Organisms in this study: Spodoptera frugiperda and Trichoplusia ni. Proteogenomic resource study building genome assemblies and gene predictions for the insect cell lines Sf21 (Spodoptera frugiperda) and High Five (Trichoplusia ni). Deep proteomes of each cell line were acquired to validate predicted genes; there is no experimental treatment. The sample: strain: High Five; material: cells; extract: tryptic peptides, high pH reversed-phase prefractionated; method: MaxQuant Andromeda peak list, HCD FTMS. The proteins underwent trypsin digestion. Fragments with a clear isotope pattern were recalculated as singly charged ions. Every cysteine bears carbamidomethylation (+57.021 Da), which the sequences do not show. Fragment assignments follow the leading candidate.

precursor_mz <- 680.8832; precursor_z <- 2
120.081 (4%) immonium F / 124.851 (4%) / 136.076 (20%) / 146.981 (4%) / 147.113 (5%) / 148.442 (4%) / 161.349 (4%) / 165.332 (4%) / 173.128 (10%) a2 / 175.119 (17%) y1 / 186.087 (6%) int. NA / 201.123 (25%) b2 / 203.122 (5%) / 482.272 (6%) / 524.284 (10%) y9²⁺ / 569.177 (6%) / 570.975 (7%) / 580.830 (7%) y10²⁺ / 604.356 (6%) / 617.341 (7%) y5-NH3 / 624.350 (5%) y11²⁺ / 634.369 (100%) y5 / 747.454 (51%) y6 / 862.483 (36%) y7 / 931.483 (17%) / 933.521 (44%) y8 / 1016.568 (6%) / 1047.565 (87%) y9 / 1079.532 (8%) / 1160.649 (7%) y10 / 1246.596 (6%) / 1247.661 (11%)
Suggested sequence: ISINADIPFSKR (firm, 99%)
Monoisotopic mass: 1359.7510 Da
Mass error: +0.6 ppm
Share of listed intensity explained: 77%
Cleavages seen: 8 of 11
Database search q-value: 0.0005
Order taken from the database: P8-K11